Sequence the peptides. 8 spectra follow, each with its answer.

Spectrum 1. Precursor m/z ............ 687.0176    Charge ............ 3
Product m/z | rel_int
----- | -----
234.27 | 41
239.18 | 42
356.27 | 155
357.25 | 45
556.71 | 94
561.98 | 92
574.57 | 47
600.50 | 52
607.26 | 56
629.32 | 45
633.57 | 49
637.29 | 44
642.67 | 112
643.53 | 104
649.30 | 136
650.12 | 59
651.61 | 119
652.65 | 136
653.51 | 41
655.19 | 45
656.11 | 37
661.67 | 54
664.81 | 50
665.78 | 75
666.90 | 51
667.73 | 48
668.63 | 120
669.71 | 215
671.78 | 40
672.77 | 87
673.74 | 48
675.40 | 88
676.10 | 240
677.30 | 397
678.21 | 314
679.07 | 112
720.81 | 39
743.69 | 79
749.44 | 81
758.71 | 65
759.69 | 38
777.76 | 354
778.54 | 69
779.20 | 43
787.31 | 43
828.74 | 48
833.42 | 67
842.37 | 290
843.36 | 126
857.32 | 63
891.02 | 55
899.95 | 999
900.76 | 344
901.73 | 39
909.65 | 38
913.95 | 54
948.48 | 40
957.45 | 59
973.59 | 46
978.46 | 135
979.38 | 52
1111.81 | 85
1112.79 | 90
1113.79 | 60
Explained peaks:
561.98,y17 3+
649.30,y19 3+
651.61,b12 2+
676.10,y13-H2O 2+
777.76,y16 2+
842.37,y17 2+
899.95,y18 2+
Proposed peptide: NFDEGGARPYGHALVAGISK 0.99
Chemical formula: C91H139N27O28
Calculated mass: 2058.0283 Da
Taxon: Selaginella moellendorffii

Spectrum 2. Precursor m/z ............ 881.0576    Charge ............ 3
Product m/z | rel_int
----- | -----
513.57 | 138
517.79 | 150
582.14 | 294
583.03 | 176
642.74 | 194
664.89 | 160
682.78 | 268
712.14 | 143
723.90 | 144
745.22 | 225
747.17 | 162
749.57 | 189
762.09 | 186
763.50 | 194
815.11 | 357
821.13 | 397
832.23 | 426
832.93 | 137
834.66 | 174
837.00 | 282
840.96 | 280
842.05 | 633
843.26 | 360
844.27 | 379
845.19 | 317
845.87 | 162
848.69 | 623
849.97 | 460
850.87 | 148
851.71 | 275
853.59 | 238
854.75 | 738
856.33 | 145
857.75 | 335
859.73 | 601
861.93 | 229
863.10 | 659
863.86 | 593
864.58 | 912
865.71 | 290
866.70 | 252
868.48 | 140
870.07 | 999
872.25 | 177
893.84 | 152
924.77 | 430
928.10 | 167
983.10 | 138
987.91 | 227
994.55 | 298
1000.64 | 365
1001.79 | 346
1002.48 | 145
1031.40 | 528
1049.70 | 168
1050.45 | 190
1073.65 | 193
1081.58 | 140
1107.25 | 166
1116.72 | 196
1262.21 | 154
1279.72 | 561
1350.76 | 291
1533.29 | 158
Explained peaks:
513.57,y5
582.14,b9 2+
763.50,b12 2+
821.13,b13 2+
868.48,y15 2+
1000.64,b16 2+
1116.72,y10
1279.72,y11
1350.76,y12
Proposed peptide: KQQHQQQQQEAYDEDDEPSGPR 0.90
Chemical formula: C107H161N35O44
Calculated mass: 2640.1437 Da
Taxon: Selaginella moellendorffii

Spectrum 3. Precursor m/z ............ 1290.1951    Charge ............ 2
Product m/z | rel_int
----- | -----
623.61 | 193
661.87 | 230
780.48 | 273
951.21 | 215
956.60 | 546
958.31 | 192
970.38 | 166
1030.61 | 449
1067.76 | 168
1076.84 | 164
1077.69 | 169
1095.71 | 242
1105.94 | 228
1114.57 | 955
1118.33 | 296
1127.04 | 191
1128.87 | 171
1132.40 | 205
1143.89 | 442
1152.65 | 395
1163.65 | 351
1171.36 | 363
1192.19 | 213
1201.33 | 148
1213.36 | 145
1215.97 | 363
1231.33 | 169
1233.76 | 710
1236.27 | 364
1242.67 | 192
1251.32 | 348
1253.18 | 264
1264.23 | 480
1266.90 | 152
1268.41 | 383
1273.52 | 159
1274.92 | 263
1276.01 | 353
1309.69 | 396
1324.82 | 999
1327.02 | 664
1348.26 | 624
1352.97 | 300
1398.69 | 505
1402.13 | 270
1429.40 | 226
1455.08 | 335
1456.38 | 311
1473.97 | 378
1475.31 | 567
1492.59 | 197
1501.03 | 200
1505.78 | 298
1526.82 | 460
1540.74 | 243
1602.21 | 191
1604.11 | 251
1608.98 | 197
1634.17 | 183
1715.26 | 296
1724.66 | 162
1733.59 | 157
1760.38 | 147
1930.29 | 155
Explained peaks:
951.21,y19 2+
956.60,y10
1327.02,y14
1455.08,y15
1602.21,y16
1715.26,y17
Proposed peptide: FPAISYADLFQLASVTAIELAGGPK 0.90
Chemical formula: C121H187N27O35
Calculated mass: 2578.3683 Da

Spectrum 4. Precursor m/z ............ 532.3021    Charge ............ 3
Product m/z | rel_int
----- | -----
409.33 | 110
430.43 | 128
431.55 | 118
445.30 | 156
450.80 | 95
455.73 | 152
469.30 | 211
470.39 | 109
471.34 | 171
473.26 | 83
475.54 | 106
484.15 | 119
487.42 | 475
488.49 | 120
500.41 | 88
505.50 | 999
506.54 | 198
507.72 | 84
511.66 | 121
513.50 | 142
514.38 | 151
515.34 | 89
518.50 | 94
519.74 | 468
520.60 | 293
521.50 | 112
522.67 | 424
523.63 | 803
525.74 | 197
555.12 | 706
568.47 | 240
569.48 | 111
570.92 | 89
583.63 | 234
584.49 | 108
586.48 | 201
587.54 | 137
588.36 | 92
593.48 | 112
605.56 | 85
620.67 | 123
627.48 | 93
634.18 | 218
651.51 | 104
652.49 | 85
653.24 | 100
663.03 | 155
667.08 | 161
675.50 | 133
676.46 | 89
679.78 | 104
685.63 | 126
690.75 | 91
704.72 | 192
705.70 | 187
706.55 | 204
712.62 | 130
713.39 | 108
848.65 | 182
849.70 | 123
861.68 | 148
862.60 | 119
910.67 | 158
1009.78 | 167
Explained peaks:
430.43,y4
487.42,y5
488.49,y5 iso1
505.50,b9 2+
555.12,b10 2+
568.47,y6-H2O
583.63,b11 2+
586.48,y6
634.18,b12 2+
685.63,y7
910.67,b8
1009.78,b9
Proposed peptide: SLERPIDVVVGTPGR 0.90
Chemical formula: C69H119N21O22
Calculated mass: 1593.8839 Da
Taxon: Selaginella moellendorffii

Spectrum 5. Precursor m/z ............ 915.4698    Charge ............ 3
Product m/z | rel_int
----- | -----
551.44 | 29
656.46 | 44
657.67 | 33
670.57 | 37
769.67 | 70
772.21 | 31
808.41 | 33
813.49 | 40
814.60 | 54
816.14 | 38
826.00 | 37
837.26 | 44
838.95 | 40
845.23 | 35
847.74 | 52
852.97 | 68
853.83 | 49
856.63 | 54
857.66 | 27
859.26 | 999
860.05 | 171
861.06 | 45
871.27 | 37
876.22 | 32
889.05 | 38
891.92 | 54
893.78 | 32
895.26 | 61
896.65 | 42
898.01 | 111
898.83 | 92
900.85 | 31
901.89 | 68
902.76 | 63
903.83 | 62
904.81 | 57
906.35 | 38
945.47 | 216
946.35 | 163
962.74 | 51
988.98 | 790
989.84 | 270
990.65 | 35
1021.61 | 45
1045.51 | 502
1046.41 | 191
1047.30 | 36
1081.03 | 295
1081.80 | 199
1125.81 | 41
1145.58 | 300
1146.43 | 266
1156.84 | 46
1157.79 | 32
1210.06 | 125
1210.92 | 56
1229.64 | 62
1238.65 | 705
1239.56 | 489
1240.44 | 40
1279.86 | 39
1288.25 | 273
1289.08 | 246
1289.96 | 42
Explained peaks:
551.44,y4
656.46,b7
859.26,y22 3+
945.47,y15 2+
988.98,y16 2+
1045.51,y17 2+
1081.03,y18 2+
1210.06,y20 2+
Proposed peptide: AVVGEEALSSEDLLYLEFLDKFEK 0.90
Chemical formula: C126H194N26O42
Calculated mass: 2743.3844 Da
Taxon: Selaginella moellendorffii

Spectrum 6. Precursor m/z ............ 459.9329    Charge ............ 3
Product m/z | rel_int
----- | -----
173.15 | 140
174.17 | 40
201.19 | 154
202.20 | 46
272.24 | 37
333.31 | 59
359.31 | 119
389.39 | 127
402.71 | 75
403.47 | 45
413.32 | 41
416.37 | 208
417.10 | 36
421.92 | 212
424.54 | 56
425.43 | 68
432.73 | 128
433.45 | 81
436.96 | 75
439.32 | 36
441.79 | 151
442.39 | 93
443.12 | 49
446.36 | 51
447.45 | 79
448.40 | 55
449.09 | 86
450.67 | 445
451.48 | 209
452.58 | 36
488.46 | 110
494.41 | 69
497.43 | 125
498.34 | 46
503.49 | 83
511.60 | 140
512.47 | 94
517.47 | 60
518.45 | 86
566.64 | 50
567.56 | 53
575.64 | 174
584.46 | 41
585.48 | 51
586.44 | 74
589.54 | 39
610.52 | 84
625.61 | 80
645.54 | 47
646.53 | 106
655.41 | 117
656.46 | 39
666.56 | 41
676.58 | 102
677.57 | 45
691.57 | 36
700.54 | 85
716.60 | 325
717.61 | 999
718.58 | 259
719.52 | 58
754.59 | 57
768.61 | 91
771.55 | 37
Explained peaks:
201.19,a2
421.92,y11 3+
497.43,y4
498.34,y4 iso1
511.60,y9 2+
575.64,y10 2+
610.52,y5
655.41,b6
656.46,b6 iso1
768.61,b7
Proposed peptide: DIKPSNLLVNHK 0.90
Chemical formula: C61H104N18O18
Calculated mass: 1376.7776 Da
Taxon: Selaginella moellendorffii

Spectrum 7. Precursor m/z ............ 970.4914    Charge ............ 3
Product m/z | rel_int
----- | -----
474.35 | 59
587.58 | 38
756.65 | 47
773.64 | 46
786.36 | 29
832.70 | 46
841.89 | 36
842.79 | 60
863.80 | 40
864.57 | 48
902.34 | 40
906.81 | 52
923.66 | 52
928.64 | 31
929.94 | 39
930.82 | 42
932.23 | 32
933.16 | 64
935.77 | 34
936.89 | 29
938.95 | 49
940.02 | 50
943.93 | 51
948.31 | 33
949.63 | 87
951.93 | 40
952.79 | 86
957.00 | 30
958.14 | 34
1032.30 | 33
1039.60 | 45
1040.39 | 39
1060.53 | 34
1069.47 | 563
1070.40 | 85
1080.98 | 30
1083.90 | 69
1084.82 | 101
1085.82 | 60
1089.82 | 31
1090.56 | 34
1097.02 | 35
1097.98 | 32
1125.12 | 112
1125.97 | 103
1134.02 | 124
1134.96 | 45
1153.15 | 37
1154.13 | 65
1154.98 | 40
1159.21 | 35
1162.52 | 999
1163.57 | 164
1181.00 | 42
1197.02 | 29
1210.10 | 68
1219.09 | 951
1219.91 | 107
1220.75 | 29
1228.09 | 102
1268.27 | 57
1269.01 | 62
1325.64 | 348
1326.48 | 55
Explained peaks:
474.35,b4
841.89,y14 2+
1069.47,y18 2+
1134.02,y19 2+
1162.52,y20 2+
1219.09,y21 2+
1268.27,y22 2+
1325.64,y23 2+
Proposed peptide: IM[Oxidation]NVIGEPIDEIGDFVTDHYLPIHR 0.90
Chemical formula: C131H201N33O40S
Calculated mass: 2908.4429 Da

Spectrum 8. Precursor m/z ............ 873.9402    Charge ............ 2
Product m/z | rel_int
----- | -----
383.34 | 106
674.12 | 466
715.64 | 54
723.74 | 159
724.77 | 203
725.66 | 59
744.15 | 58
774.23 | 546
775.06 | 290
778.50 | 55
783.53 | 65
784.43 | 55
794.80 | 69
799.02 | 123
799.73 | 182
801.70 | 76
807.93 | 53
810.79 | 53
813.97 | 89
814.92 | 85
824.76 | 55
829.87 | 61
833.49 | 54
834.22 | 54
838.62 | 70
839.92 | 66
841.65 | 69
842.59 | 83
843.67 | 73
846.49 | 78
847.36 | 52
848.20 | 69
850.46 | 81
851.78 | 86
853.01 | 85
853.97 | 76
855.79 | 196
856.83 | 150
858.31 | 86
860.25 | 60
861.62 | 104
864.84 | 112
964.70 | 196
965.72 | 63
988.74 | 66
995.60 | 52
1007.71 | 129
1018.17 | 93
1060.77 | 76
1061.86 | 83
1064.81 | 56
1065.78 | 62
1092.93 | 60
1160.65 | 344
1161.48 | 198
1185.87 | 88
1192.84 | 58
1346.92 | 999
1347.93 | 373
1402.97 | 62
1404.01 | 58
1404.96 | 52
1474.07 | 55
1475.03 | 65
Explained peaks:
383.34,b4-H2O
674.12,y11 2+
723.74,y12 2+
774.23,y13 2+
778.50,y6
841.65,b8
864.84,parent-H2O 2+
1007.71,y8
1346.92,y11
1347.93,y11 iso1
Proposed peptide: SLTVPELTQQMWDAK 0.90
Chemical formula: C77H123N19O25S
Calculated mass: 1745.8658 Da
Taxon: Selaginella moellendorffii

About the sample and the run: Organism of origin: Selaginella moellendorffii. Digestion was done with trypsin. Note that the instrument was Orbitrap Fusion Lumos. Fragment masses are of low resolution, good to about 0.5 m/z.